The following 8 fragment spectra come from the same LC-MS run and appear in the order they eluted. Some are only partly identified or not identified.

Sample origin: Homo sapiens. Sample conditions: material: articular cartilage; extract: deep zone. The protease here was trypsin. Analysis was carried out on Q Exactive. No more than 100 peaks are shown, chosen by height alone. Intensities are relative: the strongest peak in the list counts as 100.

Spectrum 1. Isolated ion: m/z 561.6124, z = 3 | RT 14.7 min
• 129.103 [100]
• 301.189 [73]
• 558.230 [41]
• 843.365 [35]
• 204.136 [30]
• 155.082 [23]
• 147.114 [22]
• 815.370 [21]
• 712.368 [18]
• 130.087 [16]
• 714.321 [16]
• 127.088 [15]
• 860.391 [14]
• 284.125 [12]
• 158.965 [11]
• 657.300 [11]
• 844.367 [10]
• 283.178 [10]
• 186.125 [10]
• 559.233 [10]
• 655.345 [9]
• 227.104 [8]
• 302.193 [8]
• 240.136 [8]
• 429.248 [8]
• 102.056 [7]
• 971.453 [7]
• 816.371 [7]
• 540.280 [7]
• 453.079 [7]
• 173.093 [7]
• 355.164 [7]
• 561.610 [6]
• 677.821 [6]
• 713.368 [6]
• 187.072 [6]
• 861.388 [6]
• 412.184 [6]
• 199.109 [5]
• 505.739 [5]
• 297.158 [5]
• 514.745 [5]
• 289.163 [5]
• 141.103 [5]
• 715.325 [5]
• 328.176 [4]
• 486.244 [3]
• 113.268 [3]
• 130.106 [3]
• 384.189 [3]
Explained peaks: [(102.056, "imm. E"), (127.088, "int. GP-CO"), (129.103, "y1-H2O"), (130.087, "y1-NH3"), (130.106, "y1-H2O isotope"), (147.114, "y1"), (155.082, "int. GP"), (186.125, "y2-H2O"), (187.072, "int. GE"), (199.109, "int. PE-CO"), (204.136, "y2"), (227.104, "int. PE"), (283.178, "y3-H2O"), (284.125, "int. GPE"), (301.189, "y3"), (302.193, "y3 isotope"), (328.176, "y7++"), (355.164, "int. PEGA"), (429.248, "y5"), (505.739, "b10-H2O++"), (514.745, "b10++"), (540.280, "y6-H2O"), (558.230, "b5"), (559.233, "b5 isotope"), (561.610, "precursor+++"), (655.345, "y7"), (657.300, "b6"), (712.368, "y8"), (713.368, "y8 isotope"), (714.321, "b7"), (715.325, "b7 isotope"), (815.370, "a8"), (816.371, "a8 isotope"), (843.365, "b8"), (844.367, "b8 isotope"), (971.453, "b9")]
Best hit: [Carbamidomethyl]-GDRGDVGEKGPEGAPGK
Confidence in the match: likely

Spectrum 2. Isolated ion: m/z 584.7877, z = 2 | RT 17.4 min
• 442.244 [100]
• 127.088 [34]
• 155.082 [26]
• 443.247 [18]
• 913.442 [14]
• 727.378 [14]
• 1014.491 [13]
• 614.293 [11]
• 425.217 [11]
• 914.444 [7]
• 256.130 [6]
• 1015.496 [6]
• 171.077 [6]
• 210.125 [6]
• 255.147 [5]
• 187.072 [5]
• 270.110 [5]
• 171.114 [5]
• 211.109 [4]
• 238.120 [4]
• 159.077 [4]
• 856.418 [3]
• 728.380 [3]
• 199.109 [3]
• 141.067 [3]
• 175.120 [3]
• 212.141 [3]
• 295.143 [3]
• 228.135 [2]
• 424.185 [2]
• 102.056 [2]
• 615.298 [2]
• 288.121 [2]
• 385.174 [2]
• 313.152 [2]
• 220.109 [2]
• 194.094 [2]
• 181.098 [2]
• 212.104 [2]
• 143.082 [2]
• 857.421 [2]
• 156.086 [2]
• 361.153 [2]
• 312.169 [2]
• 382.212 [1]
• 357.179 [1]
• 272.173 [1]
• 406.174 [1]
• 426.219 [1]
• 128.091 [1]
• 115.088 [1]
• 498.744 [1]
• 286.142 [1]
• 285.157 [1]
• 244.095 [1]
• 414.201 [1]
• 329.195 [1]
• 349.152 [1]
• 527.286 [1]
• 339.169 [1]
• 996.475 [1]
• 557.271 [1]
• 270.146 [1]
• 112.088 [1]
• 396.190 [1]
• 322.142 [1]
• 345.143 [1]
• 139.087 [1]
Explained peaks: [(102.056, "imm. E"), (112.088, "imm. R-NH3"), (127.088, "a2"), (128.091, "a2 isotope"), (141.067, "int. TG-H2O"), (143.082, "int. P[Oxidation]G-CO"), (155.082, "b2"), (156.086, "b2 isotope"), (159.077, "int. TG"), (171.077, "int. P[Oxidation]G"), (171.114, "int. LG"), (175.120, "y1"), (181.098, "int. PT-H2O"), (187.072, "int. GE"), (199.109, "int. PT"), (228.135, "a3"), (238.120, "b3-H2O"), (255.147, "y2-NH3"), (256.130, "b3"), (270.110, "int. TGE-H2O"), (272.173, "y2"), (285.157, "a4"), (286.142, "int. LGD"), (288.121, "int. TGE"), (295.143, "b4-H2O"), (312.169, "y3-NH3"), (313.152, "b4"), (329.195, "y3"), (357.179, "int. GELG"), (385.174, "int. PTGE"), (424.185, "b5-H2O"), (425.217, "y4-NH3"), (426.219, "y4-NH3 isotope"), (442.244, "y4"), (443.247, "y4 isotope"), (498.744, "y10-H2O++"), (557.271, "y5"), (614.293, "y6"), (615.298, "y6 isotope"), (727.378, "y7"), (728.380, "y7 isotope"), (856.418, "y8"), (857.421, "y8 isotope"), (913.442, "y9"), (914.444, "y9 isotope"), (996.475, "y10-H2O"), (1014.491, "y10"), (1015.496, "y10 isotope")]
Best hit: GPTGELGDP[Oxidation]GPR
Confidence in the match: very likely
Chemical formula: C48H77N15O19
Calculated monoisotopic mass: 1167.5520 Da
Bonds covered: 10 of 11
Protein match: Collagen alpha-3(IX) chain (COL9A3, Q14050)
Organism: Homo sapiens
Residues whose order the peaks leave open: G1-P2

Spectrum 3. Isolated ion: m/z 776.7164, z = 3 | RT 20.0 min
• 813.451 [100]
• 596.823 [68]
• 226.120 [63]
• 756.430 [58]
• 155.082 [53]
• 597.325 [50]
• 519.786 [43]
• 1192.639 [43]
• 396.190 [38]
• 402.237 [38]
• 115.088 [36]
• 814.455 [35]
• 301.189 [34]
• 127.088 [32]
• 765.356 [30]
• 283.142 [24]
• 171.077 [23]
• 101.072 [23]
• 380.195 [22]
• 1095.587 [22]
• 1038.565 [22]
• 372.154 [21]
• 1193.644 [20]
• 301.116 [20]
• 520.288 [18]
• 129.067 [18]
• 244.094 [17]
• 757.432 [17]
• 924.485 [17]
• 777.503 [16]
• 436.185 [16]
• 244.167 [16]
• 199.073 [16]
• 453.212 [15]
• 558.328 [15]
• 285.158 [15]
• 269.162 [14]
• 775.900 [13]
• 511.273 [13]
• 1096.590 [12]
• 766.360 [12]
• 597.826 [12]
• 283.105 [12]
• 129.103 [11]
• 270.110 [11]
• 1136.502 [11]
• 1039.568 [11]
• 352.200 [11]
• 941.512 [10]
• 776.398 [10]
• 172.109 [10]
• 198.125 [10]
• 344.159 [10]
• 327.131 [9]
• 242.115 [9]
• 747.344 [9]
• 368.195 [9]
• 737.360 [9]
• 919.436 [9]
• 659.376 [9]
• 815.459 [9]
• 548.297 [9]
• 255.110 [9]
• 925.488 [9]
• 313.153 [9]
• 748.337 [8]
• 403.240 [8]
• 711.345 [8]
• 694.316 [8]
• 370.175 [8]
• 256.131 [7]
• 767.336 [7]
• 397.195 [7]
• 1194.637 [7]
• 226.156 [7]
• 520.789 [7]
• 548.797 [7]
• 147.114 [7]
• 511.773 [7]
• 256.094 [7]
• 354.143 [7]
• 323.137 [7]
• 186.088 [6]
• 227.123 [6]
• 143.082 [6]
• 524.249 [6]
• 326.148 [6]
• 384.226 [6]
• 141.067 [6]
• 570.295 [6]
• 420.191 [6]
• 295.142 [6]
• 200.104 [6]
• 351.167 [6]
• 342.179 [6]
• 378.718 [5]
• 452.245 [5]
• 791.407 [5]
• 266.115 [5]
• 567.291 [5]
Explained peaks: [(101.072, "imm. Q"), (127.088, "int. GP-CO"), (129.067, "int. AG"), (129.103, "y1-H2O"), (143.082, "int. P[Oxidation]G-CO"), (147.114, "y1"), (155.082, "int. GP"), (171.077, "int. P[Oxidation]G"), (186.088, "int. QG"), (198.125, "int. PQ-CO"), (200.104, "int. AGA"), (226.120, "int. PQ"), (226.156, "y2-H2O"), (227.123, "int. PQ isotope"), (242.115, "int. GAP[Oxidation]"), (244.094, "b3"), (244.167, "y2"), (256.131, "int. GPT"), (283.105, "b4-H2O"), (283.142, "int. GPQ"), (301.116, "b4"), (301.189, "y3"), (313.153, "int. AGAP[Oxidation]"), (344.159, "a5"), (354.143, "b5-H2O"), (370.175, "int. QGPS"), (372.154, "b5"), (378.718, "y8++"), (380.195, "int. PQGP"), (384.226, "y4-H2O"), (396.190, "int. P[Oxidation]GPQ"), (397.195, "int. P[Oxidation]GPQ isotope"), (402.237, "y4"), (403.240, "y4 isotope"), (453.212, "int. P[Oxidation]GPQG"), (511.273, "y11-NH3++"), (511.773, "y11-NH3++ isotope"), (519.786, "y11++"), (520.288, "y11++ isotope"), (520.789, "y11++ 2nd isotope"), (524.249, "int. PQGPSG"), (548.297, "y12++"), (548.797, "y12++ isotope"), (558.328, "y6"), (596.823, "y13++"), (597.325, "y13++ isotope"), (597.826, "y13++ 2nd isotope"), (659.376, "y7"), (756.430, "y8"), (757.432, "y8 isotope"), (767.336, "b9"), (813.451, "y9"), (814.455, "y9 isotope"), (815.459, "y9 2nd isotope"), (924.485, "y10-NH3"), (925.488, "y10-NH3 isotope"), (941.512, "y10"), (1038.565, "y11"), (1039.568, "y11 isotope"), (1095.587, "y12"), (1096.590, "y12 isotope"), (1136.502, "b14"), (1192.639, "y13"), (1193.644, "y13 isotope"), (1194.637, "y13 2nd isotope")]
Best hit: GDAGAP[Oxidation]GPQGPSGAPGPQGPTGVTGPK
Confidence in the match: likely

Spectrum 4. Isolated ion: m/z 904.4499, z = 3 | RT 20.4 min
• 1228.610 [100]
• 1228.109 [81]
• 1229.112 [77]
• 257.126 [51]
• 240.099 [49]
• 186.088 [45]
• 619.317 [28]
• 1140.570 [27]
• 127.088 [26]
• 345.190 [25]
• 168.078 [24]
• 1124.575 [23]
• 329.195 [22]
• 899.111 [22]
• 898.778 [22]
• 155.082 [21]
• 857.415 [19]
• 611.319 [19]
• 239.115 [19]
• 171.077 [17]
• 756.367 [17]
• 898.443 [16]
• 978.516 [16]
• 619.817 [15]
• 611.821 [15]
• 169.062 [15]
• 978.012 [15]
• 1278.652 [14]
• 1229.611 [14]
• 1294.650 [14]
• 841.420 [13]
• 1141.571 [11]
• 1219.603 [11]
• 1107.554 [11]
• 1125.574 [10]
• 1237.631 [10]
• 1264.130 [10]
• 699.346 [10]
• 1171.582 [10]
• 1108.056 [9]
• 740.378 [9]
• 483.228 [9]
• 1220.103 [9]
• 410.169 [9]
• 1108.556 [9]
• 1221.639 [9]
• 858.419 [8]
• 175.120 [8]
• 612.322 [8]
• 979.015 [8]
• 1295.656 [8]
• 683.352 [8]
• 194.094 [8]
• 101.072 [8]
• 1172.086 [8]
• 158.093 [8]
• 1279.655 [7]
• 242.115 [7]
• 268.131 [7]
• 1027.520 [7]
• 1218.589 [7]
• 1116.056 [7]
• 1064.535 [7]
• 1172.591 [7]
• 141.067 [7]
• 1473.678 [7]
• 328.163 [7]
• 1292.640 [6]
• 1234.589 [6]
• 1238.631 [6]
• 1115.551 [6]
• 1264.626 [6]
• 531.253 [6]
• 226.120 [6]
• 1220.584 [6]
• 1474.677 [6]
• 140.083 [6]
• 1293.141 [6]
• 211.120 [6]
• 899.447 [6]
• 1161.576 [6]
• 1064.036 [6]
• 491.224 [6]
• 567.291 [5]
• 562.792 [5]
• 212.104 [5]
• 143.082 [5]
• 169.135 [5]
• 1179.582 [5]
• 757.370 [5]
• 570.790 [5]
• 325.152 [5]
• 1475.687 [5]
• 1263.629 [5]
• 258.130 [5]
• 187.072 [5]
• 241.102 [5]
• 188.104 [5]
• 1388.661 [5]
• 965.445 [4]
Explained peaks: [(101.072, "a1"), (127.088, "int. GP-CO"), (143.082, "int. P[Oxidation]G-CO"), (155.082, "int. GP"), (158.093, "a2"), (168.078, "b2-H2O"), (169.062, "b2-NH3"), (171.077, "int. P[Oxidation]G"), (175.120, "y1"), (186.088, "b2"), (187.072, "int. GE"), (226.120, "int. GPA"), (239.115, "b3-H2O"), (240.099, "b3-NH3"), (241.102, "b3-NH3 isotope"), (242.115, "int. GAP[Oxidation]"), (257.126, "b3"), (258.130, "b3 isotope"), (268.131, "int. GPP[Oxidation]"), (325.152, "int. GPP[Oxidation]G"), (328.163, "y3-NH3"), (345.190, "y3"), (410.169, "b5-NH3"), (531.253, "y5"), (570.790, "y12++"), (619.317, "y13++"), (619.817, "y13++ isotope"), (699.346, "y7"), (756.367, "y8"), (757.370, "y8 isotope"), (857.415, "y9"), (858.419, "y9 isotope"), (898.443, "precursor-H2O+++"), (898.778, "precursor-H2O+++ isotope"), (899.111, "precursor-H2O+++ 2nd isotope"), (899.447, "precursor-H2O+++ 3rd isotope"), (978.012, "y21++"), (978.516, "y21++ isotope"), (979.015, "y21++ 2nd isotope"), (1027.520, "y11"), (1064.036, "y23++"), (1064.535, "y23++ isotope"), (1107.554, "y24++"), (1108.056, "y24++ isotope"), (1108.556, "y24++ 2nd isotope"), (1140.570, "y12"), (1141.571, "y12 isotope"), (1171.582, "y26++"), (1172.086, "y26++ isotope"), (1172.591, "y26++ 2nd isotope"), (1219.603, "y13-H2O"), (1228.109, "y27++"), (1228.610, "y27++ isotope"), (1229.112, "y27++ 2nd isotope"), (1229.611, "y27++ 3rd isotope"), (1237.631, "y13"), (1238.631, "y13 isotope"), (1263.629, "y28++"), (1264.130, "y28++ isotope"), (1264.626, "y28++ 2nd isotope"), (1294.650, "y14"), (1295.656, "y14 isotope")]
Best hit: QGAP[Oxidation]GASGDRGPPGPVGPP[Oxidation]GLTGPAGEP[Oxidation]GR
Confidence in the match: toss-up
Not ruled out: QGAP[Oxidation]GASGDRGPP[Oxidation]GPVGPPGLTGPAGEP[Oxidation]GR, long shot

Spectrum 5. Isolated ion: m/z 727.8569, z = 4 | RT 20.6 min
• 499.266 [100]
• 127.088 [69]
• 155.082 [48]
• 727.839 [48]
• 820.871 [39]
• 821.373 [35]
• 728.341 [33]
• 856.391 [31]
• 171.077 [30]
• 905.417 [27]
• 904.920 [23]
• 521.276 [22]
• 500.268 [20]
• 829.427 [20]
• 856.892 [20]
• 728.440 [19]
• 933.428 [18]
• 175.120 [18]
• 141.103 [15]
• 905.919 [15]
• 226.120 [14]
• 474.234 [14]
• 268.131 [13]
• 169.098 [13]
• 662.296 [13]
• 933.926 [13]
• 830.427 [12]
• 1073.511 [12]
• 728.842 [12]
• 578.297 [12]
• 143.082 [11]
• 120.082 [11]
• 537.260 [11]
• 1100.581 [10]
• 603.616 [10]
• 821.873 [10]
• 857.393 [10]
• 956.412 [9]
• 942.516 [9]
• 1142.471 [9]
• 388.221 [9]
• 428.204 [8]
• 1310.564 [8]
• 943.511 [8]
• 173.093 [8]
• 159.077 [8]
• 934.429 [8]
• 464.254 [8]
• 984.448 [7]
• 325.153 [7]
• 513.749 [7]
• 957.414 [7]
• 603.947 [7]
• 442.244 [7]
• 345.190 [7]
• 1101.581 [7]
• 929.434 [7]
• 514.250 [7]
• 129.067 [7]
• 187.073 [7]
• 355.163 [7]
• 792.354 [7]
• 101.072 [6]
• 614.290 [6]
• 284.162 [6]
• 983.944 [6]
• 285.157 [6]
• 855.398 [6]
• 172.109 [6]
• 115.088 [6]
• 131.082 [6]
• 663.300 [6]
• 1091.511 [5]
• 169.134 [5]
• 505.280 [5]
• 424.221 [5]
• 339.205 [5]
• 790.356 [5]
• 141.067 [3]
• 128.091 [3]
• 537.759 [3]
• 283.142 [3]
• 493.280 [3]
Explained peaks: [(101.072, "int. AG-CO"), (127.088, "a2"), (128.091, "a2 isotope"), (129.067, "int. AG"), (131.082, "int. TG-CO"), (141.067, "int. TG-H2O"), (141.103, "int. PA-CO"), (143.082, "int. P[Oxidation]G-CO"), (155.082, "b2"), (159.077, "int. TG"), (169.098, "int. PA"), (171.077, "int. P[Oxidation]G"), (175.120, "y1"), (187.073, "int. GE"), (226.120, "int. GPA"), (268.131, "b3"), (283.142, "int. GPAG"), (325.153, "b4"), (345.190, "y3"), (355.163, "int. PAGE"), (424.221, "int. P[Oxidation]GPVG"), (428.204, "y9++"), (442.244, "y4"), (464.254, "int. PP[Oxidation]GPV"), (493.280, "a6"), (499.266, "y5"), (500.268, "y5 isotope"), (505.280, "int. PVGPPG"), (521.276, "b6"), (578.297, "b7"), (603.616, "y19+++"), (603.947, "y19+++ isotope"), (614.290, "y6"), (792.354, "y16++"), (820.871, "y17++"), (821.373, "y17++ isotope"), (821.873, "y17++ 2nd isotope"), (829.427, "b10"), (830.427, "b10 isotope"), (855.398, "y9"), (856.391, "y18++"), (856.892, "y18++ isotope"), (857.393, "y18++ 2nd isotope"), (904.920, "y19++"), (905.417, "y19++ isotope"), (905.919, "y19++ 2nd isotope"), (933.428, "y20++"), (933.926, "y20++ isotope"), (934.429, "y20++ 2nd isotope"), (942.516, "b11"), (943.511, "b11 isotope"), (983.944, "y21++"), (984.448, "y21++ isotope"), (1100.581, "b13"), (1101.581, "b13 isotope")]
Best hit: GPP[Oxidation]GPVGPPGLTGPAGEP[Oxidation]GREGSP[Oxidation]GADGPP[Oxidation]GR
Confidence in the match: likely
Not ruled out: GP[Oxidation]PGPVGPPGLTGPAGEP[Oxidation]GREGSP[Oxidation]GADGPP[Oxidation]GR, long shot

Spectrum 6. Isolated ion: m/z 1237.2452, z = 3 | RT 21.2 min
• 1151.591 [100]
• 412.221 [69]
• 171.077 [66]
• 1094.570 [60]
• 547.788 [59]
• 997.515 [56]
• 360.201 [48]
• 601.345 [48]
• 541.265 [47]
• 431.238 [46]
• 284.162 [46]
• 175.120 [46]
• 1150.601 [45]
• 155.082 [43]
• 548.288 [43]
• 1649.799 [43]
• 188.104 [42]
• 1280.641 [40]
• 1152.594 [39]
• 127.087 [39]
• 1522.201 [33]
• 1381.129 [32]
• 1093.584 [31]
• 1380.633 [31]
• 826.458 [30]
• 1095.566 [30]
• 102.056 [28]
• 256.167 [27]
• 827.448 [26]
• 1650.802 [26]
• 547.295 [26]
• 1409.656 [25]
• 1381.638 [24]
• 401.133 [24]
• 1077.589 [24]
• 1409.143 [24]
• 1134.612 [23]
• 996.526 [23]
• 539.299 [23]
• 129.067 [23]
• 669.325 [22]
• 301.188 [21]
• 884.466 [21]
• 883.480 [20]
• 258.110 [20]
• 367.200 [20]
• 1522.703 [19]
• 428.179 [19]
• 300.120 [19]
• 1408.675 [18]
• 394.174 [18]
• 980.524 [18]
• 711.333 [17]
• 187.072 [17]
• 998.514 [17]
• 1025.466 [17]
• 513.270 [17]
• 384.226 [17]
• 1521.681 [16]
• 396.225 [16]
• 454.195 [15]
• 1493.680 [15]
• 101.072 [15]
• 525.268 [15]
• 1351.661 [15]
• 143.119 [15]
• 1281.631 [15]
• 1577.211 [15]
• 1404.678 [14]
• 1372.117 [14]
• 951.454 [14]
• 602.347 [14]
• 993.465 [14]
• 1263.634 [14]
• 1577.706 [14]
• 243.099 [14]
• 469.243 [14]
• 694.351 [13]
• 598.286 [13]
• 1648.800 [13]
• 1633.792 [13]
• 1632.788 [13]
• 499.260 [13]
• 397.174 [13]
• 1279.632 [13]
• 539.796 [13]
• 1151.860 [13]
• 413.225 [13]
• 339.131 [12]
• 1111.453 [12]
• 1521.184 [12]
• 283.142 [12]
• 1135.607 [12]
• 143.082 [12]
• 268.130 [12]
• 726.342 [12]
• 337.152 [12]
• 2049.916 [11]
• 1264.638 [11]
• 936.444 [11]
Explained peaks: [(101.072, "a2"), (102.056, "imm. E"), (129.067, "b2"), (175.120, "y1"), (258.110, "b3"), (268.130, "int. GPP[Oxidation]"), (283.142, "int. QGP"), (284.162, "int. P[Oxidation]GL"), (300.120, "int. GEP[Oxidation]"), (360.201, "y3"), (396.225, "int. LQGP"), (397.174, "int. PP[Oxidation]GE"), (401.133, "int. P[Oxidation]GDD"), (412.221, "int. P[Oxidation]GLQ"), (413.225, "y4-H2O"), (428.179, "b5"), (431.238, "y4"), (469.243, "int. P[Oxidation]GLQG"), (513.270, "a6"), (525.268, "int. PP[Oxidation]GEK"), (541.265, "b6"), (547.295, "y11++"), (601.345, "y6"), (602.347, "y6 isotope"), (669.325, "b7"), (726.342, "b8"), (826.458, "y8"), (883.480, "y9"), (951.454, "b11"), (996.526, "y10"), (1093.584, "y11"), (1150.601, "y12"), (1648.800, "y18")]
Best hit: AGEP[Oxidation]GLQGPAGPP[Oxidation]GEKGEP[Oxidation]GDDGPSGAEGPP[Oxidation]GPQGLAGQR
Confidence in the match: toss-up

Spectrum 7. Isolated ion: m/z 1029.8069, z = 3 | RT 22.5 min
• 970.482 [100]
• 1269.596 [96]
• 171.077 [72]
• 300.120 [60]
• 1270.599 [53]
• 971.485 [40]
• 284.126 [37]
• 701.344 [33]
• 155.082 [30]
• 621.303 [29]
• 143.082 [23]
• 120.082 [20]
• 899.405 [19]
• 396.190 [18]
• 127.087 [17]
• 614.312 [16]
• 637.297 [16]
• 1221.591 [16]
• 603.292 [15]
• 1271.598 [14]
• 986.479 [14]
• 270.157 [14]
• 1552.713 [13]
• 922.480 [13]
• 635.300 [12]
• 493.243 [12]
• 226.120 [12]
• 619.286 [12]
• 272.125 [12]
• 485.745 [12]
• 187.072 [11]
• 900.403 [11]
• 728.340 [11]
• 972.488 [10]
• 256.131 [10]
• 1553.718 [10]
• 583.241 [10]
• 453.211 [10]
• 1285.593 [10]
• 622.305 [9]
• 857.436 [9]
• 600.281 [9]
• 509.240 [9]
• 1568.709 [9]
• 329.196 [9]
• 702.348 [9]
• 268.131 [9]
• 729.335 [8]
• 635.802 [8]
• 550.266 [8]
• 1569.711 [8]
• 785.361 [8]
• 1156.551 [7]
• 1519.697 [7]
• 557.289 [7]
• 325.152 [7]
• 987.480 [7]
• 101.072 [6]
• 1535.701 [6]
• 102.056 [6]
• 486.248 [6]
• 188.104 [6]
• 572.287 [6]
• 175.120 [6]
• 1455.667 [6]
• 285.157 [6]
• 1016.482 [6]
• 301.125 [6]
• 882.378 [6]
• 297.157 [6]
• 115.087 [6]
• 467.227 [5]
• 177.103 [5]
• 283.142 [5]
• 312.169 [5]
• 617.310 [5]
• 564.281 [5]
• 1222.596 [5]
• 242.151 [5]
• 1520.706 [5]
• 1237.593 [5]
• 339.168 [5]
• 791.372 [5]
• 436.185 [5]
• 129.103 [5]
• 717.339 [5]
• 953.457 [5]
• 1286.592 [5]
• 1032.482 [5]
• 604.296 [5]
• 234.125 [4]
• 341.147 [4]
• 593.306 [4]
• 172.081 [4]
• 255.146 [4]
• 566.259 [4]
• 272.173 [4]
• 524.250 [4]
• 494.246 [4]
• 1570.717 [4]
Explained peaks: [(101.072, "imm. Q"), (102.056, "imm. E"), (120.082, "imm. F"), (127.087, "a2"), (143.082, "int. P[Oxidation]G-CO"), (155.082, "b2"), (171.077, "int. P[Oxidation]G"), (172.081, "int. P[Oxidation]G isotope"), (175.120, "y1"), (187.072, "int. GE"), (226.120, "int. GPA"), (255.146, "y2-NH3"), (268.131, "b3"), (272.173, "y2"), (283.142, "int. GPAG"), (284.126, "int. P[Oxidation]GP[Oxidation]"), (297.157, "a4"), (300.120, "int. GEP[Oxidation]"), (301.125, "int. GEP[Oxidation] isotope"), (312.169, "y3-NH3"), (325.152, "b4"), (329.196, "y3"), (339.168, "int. P[Oxidation]GPA"), (396.190, "int. P[Oxidation]GPAG"), (467.227, "int. P[Oxidation]GPAGA"), (485.745, "y10++"), (486.248, "y10++ isotope"), (493.243, "b6"), (494.246, "b6 isotope"), (550.266, "b7"), (557.289, "y5"), (583.241, "int. PGEP[Oxidation]GE"), (593.306, "a8"), (603.292, "b8-H2O"), (604.296, "b8-H2O isotope"), (614.312, "y6"), (621.303, "b8"), (622.305, "b8 isotope"), (635.300, "y13++"), (635.802, "y13++ isotope"), (701.344, "y7"), (702.348, "y7 isotope"), (728.340, "y15++"), (791.372, "b10"), (857.436, "y9"), (953.457, "y10-NH3"), (970.482, "y10"), (971.485, "y10 isotope"), (972.488, "y10 2nd isotope"), (1032.482, "b12"), (1156.551, "y12"), (1269.596, "y13"), (1270.599, "y13 isotope"), (1271.598, "y13 2nd isotope"), (1455.667, "y15"), (1535.701, "b17"), (1552.713, "y16"), (1553.718, "y16 isotope")]
Best hit: GPP[Oxidation]GPAGAP[Oxidation]GP[Oxidation]QGFQGNPGEP[Oxidation]GEP[Oxidation]GVSGPMGPR
Confidence in the match: toss-up
Not ruled out: GPP[Oxidation]GP[Oxidation]AGAPGP[Oxidation]QGFQGNPGEP[Oxidation]GEP[Oxidation]GVSGPMGPR, long shot

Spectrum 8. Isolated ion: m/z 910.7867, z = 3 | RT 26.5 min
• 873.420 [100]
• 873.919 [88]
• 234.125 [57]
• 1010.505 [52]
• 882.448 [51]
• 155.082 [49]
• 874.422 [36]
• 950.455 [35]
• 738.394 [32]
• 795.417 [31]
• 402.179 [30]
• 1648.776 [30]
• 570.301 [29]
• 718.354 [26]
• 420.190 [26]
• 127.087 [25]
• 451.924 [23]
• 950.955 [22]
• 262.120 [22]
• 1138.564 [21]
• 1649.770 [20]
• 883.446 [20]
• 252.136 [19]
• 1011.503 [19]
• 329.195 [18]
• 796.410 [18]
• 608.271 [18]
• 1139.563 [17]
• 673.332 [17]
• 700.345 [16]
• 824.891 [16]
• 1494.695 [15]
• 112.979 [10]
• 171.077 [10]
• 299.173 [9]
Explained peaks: [(127.087, "int. PG-CO"), (155.082, "int. PG"), (234.125, "a2"), (252.136, "int. PGP"), (262.120, "b2"), (299.173, "int. GLQ"), (329.195, "y3"), (402.179, "b4-H2O"), (420.190, "b4"), (570.301, "y6"), (700.345, "b7-H2O"), (718.354, "b7"), (738.394, "y8"), (795.417, "y9"), (824.891, "y19++"), (873.420, "y20++"), (873.919, "y20++ isotope"), (874.422, "y20++ 2nd isotope"), (882.448, "y10"), (883.446, "y10 isotope"), (950.455, "y22++"), (950.955, "y22++ isotope"), (1010.505, "y12"), (1011.503, "y12 isotope"), (1138.564, "y13"), (1139.563, "y13 isotope"), (1494.695, "y17"), (1648.776, "y19"), (1649.770, "y19 isotope")]
Best hit: [Carbamidomethyl]-GFTGLQGLPGPPGPSGDQGASGPAGPSGPR
Confidence in the match: long shot